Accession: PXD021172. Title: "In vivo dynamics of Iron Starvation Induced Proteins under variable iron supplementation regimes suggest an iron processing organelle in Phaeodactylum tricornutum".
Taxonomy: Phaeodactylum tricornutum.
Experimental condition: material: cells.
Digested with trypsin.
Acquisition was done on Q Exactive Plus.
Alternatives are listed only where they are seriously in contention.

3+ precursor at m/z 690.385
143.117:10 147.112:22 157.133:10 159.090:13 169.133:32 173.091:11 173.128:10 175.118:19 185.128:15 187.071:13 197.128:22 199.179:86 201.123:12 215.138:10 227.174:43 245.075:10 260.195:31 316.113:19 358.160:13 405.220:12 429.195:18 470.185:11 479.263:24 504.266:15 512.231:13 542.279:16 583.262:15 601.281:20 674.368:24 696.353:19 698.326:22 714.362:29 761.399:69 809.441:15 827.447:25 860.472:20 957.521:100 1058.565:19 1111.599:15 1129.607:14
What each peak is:
* 147.11 = y(1)
* 260.20 = y(2)
* 504.27 = y(4)
* 674.37 = y(6)
* 761.40 = y(7)
* 860.47 = y(8)
* 957.52 = y(9)
* 479.26 = y(9)++
* 1058.57 = y(10)
* 1129.61 = y(11)
* 227.17 = b(2)
* 542.28 = b(5)
* 827.45 = b(8)
* 1111.60 = y(11)-H2O
* 809.44 = b(8)-H2O
* 199.18 = a(2)
* 157.13 = int(IA-CO)
* 169.13 = int(PV-CO)
* 173.09 = int(TA)
* 185.13 = int(IA)
* 187.07 = int(AD)
* 197.13 = int(PV)
* 215.14 = int(IT)
* 245.08 = int(DE)
* 316.11 = int(ADE)
* 358.16 = int(DEI)
* 429.20 = int(IADE)
Peptide: IIADEITAIATPVSGIEDLK, 0.99
Share of listed intensity explained: 78% | Cleavages seen: 12 of 19 | Protein's organism: Phaeodactylum tricornutum | Measured neutral mass: 2068.133 Da | Residues whose order the peaks leave open: A3-E5, I6-A8, G15-I16, E17-D18